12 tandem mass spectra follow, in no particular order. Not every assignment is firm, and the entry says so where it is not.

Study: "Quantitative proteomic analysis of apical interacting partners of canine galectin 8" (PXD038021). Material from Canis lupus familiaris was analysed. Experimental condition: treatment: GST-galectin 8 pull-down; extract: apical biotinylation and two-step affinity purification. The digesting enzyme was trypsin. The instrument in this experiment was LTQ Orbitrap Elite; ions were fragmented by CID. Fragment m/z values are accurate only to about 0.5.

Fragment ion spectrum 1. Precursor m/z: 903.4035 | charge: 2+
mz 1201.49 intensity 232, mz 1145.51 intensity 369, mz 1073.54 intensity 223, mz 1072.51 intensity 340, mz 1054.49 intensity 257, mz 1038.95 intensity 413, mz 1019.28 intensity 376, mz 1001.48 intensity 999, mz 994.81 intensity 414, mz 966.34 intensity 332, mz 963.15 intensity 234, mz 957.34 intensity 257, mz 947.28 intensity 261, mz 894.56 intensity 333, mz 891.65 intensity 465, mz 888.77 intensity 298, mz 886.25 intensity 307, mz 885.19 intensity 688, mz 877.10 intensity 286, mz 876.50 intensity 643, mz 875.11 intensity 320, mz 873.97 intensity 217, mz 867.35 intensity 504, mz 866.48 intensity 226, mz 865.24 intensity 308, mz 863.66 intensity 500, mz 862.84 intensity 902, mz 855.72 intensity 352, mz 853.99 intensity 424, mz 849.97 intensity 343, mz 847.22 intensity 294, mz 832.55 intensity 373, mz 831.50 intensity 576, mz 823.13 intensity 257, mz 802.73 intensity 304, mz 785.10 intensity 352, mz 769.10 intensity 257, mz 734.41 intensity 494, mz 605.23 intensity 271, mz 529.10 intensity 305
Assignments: 529.10 [y(4)], 1001.48 [y(8)], 1072.51 [y(9) +A], 1201.49 [y(10) +E], 847.22 [y(14)²⁺], 605.23 [b(5)], 734.41 [b(6) +E], 1054.49 [y(9)-H2O], 894.56 [p-H2O²⁺], 1073.54 [y(9) iso1]
Candidate sequences:
- LAKEYEATLEEC[Carbamidomethyl]C[Trioxidation]AK, probability 35%
- anything else, probability 65%

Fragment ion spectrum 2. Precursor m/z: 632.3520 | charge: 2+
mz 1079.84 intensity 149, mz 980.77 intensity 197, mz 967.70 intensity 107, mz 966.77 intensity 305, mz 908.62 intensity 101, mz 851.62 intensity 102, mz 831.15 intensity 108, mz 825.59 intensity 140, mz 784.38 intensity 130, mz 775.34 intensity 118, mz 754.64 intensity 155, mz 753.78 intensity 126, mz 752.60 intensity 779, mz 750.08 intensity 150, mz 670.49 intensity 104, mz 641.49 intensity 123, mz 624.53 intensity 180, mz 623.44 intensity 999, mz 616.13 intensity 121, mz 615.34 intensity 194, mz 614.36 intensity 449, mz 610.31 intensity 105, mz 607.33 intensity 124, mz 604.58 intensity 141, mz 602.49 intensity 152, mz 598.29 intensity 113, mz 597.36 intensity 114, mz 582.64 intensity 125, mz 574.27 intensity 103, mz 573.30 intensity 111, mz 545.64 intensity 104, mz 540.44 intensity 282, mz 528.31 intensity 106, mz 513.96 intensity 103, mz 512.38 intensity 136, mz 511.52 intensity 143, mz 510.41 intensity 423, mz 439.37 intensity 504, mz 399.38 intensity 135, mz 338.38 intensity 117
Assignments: none made
Candidate sequences: unidentified

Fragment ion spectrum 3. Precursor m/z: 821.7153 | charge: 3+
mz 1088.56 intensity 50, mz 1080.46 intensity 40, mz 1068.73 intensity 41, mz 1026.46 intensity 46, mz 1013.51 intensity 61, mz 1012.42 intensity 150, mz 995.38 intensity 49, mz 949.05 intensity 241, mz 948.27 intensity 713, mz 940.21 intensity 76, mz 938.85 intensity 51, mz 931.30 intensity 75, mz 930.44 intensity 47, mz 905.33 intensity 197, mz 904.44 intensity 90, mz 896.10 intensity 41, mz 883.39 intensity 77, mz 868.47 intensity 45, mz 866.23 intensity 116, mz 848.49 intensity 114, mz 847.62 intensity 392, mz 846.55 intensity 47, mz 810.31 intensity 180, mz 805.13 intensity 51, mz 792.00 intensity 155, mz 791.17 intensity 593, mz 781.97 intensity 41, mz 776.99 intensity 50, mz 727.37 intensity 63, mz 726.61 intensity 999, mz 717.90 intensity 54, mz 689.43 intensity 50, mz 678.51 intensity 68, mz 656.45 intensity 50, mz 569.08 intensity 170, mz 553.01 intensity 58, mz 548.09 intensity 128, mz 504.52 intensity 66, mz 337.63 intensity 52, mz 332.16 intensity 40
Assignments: 504.52 [y(8)²⁺], 548.09 [y(9)²⁺ +S], 726.61 [y(12)²⁺ +PLF], 791.17 [y(13)²⁺ +E], 847.62 [y(14)²⁺ +L], 904.44 [y(15)²⁺ +N], 948.27 [y(16)²⁺ +S], 569.08 [b(4)], 883.39 [b(7) +SNL], 1012.42 [b(8) +E], 866.23 [b(7)-NH3], 995.38 [b(8)-NH3], 1013.51 [b(8) iso1]
Candidate sequences:
- QC[Carbamidomethyl]C[Trioxidation]ESNLEPLFSGYIETLRR, probability 40%
- anything else, probability 60%

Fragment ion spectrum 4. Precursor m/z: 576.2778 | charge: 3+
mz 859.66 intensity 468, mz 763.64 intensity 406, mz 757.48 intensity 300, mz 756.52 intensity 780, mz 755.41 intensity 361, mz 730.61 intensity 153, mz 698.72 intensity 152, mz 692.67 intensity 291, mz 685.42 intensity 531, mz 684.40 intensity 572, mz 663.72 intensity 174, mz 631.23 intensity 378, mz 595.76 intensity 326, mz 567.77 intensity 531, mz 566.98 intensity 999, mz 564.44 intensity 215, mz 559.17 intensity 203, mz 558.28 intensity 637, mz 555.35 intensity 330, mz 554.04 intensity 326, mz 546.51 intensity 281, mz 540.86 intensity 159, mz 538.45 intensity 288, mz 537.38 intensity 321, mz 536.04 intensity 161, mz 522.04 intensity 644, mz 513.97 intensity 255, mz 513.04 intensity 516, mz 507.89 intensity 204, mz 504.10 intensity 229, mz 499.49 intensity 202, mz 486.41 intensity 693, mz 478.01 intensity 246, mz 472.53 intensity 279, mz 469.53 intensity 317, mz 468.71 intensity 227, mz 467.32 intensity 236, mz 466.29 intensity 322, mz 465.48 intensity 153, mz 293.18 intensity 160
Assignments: 466.29 [y(3) +YQR], 537.38 [y(4) +A], 684.40 [y(5) +F], 755.41 [y(6) +A], 698.72 [y(11)²⁺], 763.64 [y(12)²⁺ +E], 595.76 [b(10)²⁺], 631.23 [b(11)²⁺ +A]
Candidate sequences:
- SNEQRQ[Deamidated]DIAFAYQR, probability 55%
- SNEQ[Deamidated]RQDIAFAYQR, probability 35%

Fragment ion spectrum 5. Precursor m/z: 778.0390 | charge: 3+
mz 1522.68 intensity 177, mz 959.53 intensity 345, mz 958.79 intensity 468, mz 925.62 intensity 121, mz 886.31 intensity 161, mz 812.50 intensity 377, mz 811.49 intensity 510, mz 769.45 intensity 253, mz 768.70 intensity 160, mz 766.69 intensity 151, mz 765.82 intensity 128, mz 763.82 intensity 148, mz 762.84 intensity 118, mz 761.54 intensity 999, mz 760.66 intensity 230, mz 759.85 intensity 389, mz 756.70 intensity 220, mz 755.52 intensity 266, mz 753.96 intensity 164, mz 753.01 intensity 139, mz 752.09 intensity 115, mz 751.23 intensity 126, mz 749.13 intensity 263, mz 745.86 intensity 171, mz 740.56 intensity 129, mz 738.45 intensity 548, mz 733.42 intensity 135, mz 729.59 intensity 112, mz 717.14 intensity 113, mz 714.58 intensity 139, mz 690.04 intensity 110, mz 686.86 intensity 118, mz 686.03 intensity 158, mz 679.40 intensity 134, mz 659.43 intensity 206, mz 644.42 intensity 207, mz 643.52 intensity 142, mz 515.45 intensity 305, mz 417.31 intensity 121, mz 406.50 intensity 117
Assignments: 515.45 [y(4)], 643.52 [y(5) +Q], 714.58 [y(6) +A], 811.49 [y(7) +P], 406.50 [y(7)²⁺], 925.62 [y(8) +N], 959.53 [b(8)], 761.54 [b(13)²⁺], 958.79 [b(17)²⁺]
Candidate sequences:
- C[Propionamide]QEILSVDC[Carbamidomethyl]SSNNPAQVQLR, probability 35%
- anything else, probability 65%

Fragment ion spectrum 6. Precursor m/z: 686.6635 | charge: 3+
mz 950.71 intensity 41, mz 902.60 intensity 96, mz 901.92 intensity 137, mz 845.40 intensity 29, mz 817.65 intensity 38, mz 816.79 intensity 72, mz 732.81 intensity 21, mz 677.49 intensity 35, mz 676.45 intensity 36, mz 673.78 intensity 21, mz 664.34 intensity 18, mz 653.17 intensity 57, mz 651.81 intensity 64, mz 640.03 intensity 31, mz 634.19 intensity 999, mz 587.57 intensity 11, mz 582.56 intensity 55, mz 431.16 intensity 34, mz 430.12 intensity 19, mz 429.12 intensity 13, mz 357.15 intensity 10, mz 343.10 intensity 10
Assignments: none made
Candidate sequences: no peptide assigned

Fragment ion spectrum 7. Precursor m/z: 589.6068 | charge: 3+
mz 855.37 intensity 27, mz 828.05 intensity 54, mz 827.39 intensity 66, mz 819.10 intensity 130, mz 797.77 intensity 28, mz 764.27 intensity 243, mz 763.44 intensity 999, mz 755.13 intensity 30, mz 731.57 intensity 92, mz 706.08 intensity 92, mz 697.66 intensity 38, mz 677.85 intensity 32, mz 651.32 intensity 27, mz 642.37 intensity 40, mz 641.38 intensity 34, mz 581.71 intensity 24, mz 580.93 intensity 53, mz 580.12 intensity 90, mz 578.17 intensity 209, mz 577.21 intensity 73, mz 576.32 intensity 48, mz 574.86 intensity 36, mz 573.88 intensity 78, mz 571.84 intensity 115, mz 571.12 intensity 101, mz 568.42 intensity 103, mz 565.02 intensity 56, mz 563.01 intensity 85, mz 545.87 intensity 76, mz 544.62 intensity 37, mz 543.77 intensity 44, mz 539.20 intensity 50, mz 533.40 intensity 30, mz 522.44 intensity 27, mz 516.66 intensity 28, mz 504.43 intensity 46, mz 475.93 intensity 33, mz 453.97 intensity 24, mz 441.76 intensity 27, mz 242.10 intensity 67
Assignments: none made
Candidate sequences: not identified

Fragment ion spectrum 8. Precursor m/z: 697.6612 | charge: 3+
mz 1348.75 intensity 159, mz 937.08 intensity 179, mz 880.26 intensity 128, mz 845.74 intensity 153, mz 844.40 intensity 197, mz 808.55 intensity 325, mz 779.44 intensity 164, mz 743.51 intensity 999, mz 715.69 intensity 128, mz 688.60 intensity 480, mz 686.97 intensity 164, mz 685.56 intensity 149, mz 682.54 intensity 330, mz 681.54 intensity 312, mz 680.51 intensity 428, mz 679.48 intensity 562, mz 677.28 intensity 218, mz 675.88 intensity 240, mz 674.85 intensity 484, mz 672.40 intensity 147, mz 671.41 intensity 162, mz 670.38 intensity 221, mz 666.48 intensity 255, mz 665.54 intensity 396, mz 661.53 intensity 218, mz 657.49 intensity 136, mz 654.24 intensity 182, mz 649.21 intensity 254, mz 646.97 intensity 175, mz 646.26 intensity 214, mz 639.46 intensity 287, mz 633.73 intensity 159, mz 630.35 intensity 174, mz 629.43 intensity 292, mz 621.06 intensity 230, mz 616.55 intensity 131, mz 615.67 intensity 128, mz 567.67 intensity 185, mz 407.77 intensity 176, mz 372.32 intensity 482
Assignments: none made
Candidate sequences: no confident match

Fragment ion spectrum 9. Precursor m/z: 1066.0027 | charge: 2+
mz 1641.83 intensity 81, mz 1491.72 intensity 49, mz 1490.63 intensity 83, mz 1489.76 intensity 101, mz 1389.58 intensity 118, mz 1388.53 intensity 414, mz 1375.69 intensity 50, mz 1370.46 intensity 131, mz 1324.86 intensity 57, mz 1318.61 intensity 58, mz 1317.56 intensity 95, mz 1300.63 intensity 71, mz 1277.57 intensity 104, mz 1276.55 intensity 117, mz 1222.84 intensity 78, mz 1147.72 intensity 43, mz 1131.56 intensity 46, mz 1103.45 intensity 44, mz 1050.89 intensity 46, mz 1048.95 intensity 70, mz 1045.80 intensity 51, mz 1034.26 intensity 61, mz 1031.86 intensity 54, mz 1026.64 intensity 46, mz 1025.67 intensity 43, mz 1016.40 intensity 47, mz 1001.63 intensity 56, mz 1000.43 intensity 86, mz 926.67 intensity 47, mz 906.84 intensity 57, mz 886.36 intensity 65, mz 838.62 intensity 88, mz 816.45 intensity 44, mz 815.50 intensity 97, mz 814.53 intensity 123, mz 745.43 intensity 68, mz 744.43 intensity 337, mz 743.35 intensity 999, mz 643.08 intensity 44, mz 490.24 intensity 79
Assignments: 490.24 [y(4)], 743.35 [y(7) +PGV], 814.53 [y(8) +A], 1000.43 [y(10) +DA], 1276.55 [y(12) +EM[Oxidation]], 1375.69 [y(13) +V], 1489.76 [y(14) +N], 1131.56 [b(11)], 1317.56 [b(13) +DA], 1388.53 [b(14) +A], 1641.83 [b(17) +PGV], 1300.63 [b(13)-NH3], 1370.46 [b(14)-H2O], 1103.45 [a(11)], 744.43 [y(7) iso1], 1277.57 [y(12) iso1], 1318.61 [b(13) iso1], 1389.58 [b(14) iso1], 1490.63 [y(14) iso1]
Candidate sequences:
- GQ[Deamidated]VGGEINVEM[Oxidation]DAAPGVDLSR, probability 55%
- GQVGGEIN[Deamidated]VEM[Oxidation]DAAPGVDLSR, probability 25%
- anything else, probability 20%

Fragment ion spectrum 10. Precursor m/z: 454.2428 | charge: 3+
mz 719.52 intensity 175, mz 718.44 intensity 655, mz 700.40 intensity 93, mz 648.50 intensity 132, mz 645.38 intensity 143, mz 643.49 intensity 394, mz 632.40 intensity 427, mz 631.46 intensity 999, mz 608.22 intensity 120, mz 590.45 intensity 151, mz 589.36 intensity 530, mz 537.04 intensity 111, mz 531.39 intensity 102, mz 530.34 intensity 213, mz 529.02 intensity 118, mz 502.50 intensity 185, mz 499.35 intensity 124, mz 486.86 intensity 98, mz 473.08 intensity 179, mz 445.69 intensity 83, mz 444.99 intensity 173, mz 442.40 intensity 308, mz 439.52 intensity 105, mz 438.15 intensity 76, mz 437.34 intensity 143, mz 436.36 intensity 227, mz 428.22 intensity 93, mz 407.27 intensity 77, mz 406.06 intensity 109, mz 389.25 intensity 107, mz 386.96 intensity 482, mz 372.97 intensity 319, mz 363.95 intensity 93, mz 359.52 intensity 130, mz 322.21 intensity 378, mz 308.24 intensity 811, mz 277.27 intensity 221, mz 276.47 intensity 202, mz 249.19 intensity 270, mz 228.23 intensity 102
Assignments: 389.25 [y(3) +LQ[Deamidated]K], 589.36 [y(5) +EA], 718.44 [y(6) +E], 444.99 [y(8)²⁺ +GL], 537.04 [y(10)²⁺ +LA], 530.34 [b(5)], 643.49 [b(6) +L], 322.21 [b(6)²⁺], 386.96 [b(7)²⁺ +E], 486.86 [b(9)²⁺ +EA], 608.22 [b(11)²⁺ +LQ[Deamidated]], 442.40 [y(4)-H2O or b(8)-H2O²⁺], 531.39 [b(5) iso1], 590.45 [y(5) iso1], 719.52 [y(6) iso1]
Candidate sequences:
- C[Carbamidomethyl]KLAGLEEALQ[Deamidated]K, probability 99%
Elemental formula: C58H101N15O20S; Precursor mass error: -0.2 ppm; Bonds covered: 7 of 11; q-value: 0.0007

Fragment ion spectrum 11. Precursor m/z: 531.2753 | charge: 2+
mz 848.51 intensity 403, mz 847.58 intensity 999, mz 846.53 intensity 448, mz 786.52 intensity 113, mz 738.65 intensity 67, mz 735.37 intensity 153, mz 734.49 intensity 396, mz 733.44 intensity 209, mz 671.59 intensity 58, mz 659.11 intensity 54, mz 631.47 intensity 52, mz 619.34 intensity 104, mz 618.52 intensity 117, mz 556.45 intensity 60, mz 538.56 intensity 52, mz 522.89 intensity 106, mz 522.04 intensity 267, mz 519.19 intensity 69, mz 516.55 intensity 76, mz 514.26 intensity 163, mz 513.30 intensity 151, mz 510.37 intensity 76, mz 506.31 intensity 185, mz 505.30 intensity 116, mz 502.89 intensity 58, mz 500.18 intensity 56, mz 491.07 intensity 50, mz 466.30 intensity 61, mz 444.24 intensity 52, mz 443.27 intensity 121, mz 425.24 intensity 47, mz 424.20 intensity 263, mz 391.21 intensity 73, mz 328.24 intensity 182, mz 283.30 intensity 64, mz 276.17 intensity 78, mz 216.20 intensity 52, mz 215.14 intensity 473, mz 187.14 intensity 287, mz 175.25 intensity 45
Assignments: 175.25 [y(1) +R], 276.17 [y(2) +T], 391.21 [y(3) +N[Deamidated]], 506.31 [y(4) +D], 619.34 [y(5) +I], 734.49 [y(6) +D], 847.58 [y(7) +L], 424.20 [y(7)²⁺], 215.14 [b(2) +TL], 328.24 [b(3) +L], 443.27 [b(4) +D], 556.45 [b(5) +I], 786.52 [b(7) +DN[Deamidated]], 187.14 [a(2)], 735.37 [y(6) iso1], 848.51 [y(7) iso1]
Candidate sequences:
- TLLDIDN[Deamidated]TR, probability 95%
Elemental formula: C44H76N12O18; Precursor mass error: -3.8 ppm; Bonds covered: 7 of 8

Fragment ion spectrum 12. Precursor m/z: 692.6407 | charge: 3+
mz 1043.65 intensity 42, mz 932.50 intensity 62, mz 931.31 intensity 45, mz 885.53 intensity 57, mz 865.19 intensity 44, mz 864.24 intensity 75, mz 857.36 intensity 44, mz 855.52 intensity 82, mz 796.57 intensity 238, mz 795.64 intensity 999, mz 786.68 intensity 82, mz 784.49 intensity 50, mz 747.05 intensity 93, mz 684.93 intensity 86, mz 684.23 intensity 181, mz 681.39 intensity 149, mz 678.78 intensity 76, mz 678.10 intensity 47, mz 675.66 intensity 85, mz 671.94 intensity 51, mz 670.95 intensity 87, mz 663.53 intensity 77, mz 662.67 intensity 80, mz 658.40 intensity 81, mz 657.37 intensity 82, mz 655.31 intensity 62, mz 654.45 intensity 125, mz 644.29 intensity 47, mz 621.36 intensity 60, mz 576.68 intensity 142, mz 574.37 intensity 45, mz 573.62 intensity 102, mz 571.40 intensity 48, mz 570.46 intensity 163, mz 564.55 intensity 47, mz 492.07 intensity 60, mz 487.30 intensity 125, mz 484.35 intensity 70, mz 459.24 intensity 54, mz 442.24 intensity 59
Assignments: 484.35 [y(4)], 621.36 [y(5) +H], 784.49 [y(6) +Y], 885.53 [y(7) +T], 492.07 [y(8)²⁺ +P], 573.62 [y(9)²⁺ +Y], 681.39 [y(11)²⁺ +SE], 747.05 [y(12)²⁺ +M], 795.64 [y(13)²⁺ +P], 864.24 [y(14)²⁺ +H], 576.68 [y(14)³⁺], 654.45 [y(16)³⁺ +AY], 487.30 [b(4)], 931.31 [b(8)]
Candidate sequences:
- DAYHPMSEYPTYHTHGR[Methyl], probability 85%
- anything else, probability 15%
Elemental formula: C92H126N26O28S; Precursor mass error: +2.3 ppm; Bonds covered: 11 of 16; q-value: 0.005